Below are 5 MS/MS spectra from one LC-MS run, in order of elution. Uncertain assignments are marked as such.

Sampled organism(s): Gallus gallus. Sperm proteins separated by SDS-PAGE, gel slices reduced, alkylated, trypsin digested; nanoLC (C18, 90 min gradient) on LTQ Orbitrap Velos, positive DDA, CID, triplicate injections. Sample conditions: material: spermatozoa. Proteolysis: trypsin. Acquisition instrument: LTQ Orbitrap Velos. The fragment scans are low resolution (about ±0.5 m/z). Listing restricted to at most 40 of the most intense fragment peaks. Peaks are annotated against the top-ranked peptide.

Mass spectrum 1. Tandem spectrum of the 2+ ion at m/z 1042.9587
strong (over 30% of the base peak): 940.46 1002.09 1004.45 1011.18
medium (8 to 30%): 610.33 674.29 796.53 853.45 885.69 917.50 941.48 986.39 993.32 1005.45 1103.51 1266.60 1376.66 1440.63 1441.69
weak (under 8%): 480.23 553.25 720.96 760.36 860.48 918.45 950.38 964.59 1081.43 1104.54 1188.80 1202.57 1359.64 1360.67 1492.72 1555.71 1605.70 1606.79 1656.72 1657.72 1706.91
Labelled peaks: 480.23 y4, 674.29 y6 +GH, 860.48 y7 +W, 917.50 y8 +G, 1004.45 y9 +S, 1103.51 y10 +V, 1266.60 y11 +Y, 1440.63 y12 +C[Propionamide], 720.96 y12++, 1555.71 y13 +D, 1656.72 y14 +T, 885.69 y15++ +L, 993.32 y17++ +SE, 1081.43 b9, 1605.70 b14, 1706.91 b15 +T, 986.39 y9-H2O, 964.59 b8-H2O, 918.45 y8 isotope, 1005.45 y9 isotope, 1104.54 y10 isotope, 1441.69 y12 isotope, 1606.79 b14 isotope, 1657.72 y14 isotope
Leading candidate: VSELTDC[Propionamide]YVSGWGHTGM[Oxidation]R - 0.90

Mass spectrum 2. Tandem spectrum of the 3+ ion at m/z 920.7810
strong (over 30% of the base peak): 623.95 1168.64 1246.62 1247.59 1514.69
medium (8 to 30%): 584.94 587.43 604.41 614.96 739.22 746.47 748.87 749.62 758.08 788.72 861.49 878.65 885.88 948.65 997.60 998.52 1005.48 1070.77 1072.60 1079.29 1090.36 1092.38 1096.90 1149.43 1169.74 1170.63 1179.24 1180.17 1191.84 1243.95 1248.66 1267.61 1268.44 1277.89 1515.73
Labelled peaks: 604.41 y5, 746.47 y7 +AA, 861.49 y8 +D, 948.65 y9 +S, 1005.48 y10 +G, 1092.38 y11 +S, 1149.43 y12 +G, 1246.62 y13 +P, 623.95 y13++, 739.22 y15++ +TE, 997.60 b10, 1514.69 b14, 758.08 b14++, 878.65 b17++ +PGS, 1079.29 b22++, 1179.24 b24++ +SI, 614.96 y13-H2O++, 748.87 b14-H2O++, 998.52 b10 isotope, 1247.59 y13 isotope, 1515.73 b14 isotope
Leading candidate: LASGEHIAAFC[Propionamide]LTEPGSGSDAASIQTR - 0.35

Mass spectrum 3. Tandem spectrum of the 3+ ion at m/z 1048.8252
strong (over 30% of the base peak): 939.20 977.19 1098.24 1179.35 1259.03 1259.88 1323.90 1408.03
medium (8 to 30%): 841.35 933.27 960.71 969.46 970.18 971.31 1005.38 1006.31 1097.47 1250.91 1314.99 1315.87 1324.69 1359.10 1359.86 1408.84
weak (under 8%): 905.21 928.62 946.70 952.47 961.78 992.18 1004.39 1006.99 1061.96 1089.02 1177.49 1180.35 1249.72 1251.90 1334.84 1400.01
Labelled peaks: 946.70 y8, 841.35 y14++, 969.46 y16++ +QE, 1061.96 y18++ +NA, 1097.47 y19++ +A, 1179.35 y20++ +Y, 1259.03 y21++ +C[Carbamidomethyl], 1323.90 y22++ +E, 1359.10 y23++ +A, 1408.03 y24++ +P, 939.20 y24+++, 977.19 y25+++ +N, 960.71 y16-H2O++, 1004.39 b9-H2O, 1005.38 b9-NH3 or y17++
Leading candidate: TDNPAEC[Carbamidomethyl]YANAQEQLN[Deamidated]QHIKETQDVVK - 0.40 / TDNPAEC[Carbamidomethyl]YANAQEQ[Deamidated]LNQHIKETQDVVK - 0.20 / TDNPAEC[Carbamidomethyl]YANAQ[Deamidated]EQLNQHIKETQDVVK - 0.15 / TDNPAEC[Carbamidomethyl]YAN[Deamidated]AQEQLNQHIKETQDVVK - 0.10
These differ only in where the modification sits.

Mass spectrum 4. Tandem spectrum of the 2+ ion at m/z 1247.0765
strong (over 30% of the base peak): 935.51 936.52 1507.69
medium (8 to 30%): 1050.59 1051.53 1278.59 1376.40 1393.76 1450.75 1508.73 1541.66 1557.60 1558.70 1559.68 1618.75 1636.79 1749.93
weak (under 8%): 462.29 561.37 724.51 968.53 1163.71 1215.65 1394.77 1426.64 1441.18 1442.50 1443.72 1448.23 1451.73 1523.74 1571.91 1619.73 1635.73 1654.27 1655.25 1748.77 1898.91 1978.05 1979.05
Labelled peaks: 462.29 y4, 561.37 y5 +V, 724.51 y6 +Y, 935.51 y8 +PN, 1050.59 y9 +D, 1163.71 y10 +L, 1278.59 y11 +D, 1393.76 y12 +D, 1450.75 y13 +G, 1507.69 y14 +G, 1636.79 y15 +Q[Deamidated], 1749.93 y16 +L, 1979.05 y18 +DN, 1215.65 b12, 1443.72 b14 +DL, 1558.70 b15 +D, 1618.75 y15-H2O, 968.53 b9-H2O, 1426.64 b14-NH3, 1541.66 b15-NH3, 936.52 y8 isotope, 1051.53 y9 isotope, 1394.77 y12 isotope, 1451.73 y13 isotope, 1508.73 y14 isotope, 1559.68 b15 isotope
Leading candidate: TDLNADNLQ[Deamidated]GGDDLDPNYVLSSR - 0.80 / TDLNADN[Deamidated]LQGGDDLDPNYVLSSR - 0.10 / TDLN[Deamidated]ADNLQGGDDLDPNYVLSSR - 0.05
These differ only in where the modification sits.

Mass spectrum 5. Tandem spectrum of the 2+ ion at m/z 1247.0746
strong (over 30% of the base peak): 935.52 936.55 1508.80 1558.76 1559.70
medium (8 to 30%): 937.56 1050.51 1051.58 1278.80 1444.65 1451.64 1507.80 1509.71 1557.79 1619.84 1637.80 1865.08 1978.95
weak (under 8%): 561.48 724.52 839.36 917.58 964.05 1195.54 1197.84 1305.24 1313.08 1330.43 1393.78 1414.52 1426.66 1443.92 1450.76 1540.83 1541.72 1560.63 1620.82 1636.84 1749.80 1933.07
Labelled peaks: 561.48 y5, 724.52 y6 +Y, 935.52 y8 +PN, 1050.51 y9 +D, 1278.80 y11 +DL, 1393.78 y12 +D, 1450.76 y13 +G, 1507.80 y14 +G, 1636.84 y15 +Q[Deamidated], 1749.80 y16 +L, 1978.95 y18 +DN, 1558.76 b15, 1933.07 b18 +PNY, 917.58 y8-H2O, 1619.84 y15-NH3, 839.36 b8-H2O, 1426.66 b14-NH3, 1540.83 b15-H2O, 1637.80 b16-H2O, 936.55 y8 isotope, 1051.58 y9 isotope, 1559.70 b15 isotope, 1620.82 y15-NH3 isotope
Leading candidate: TDLNADNLQ[Deamidated]GGDDLDPNYVLSSR - 0.90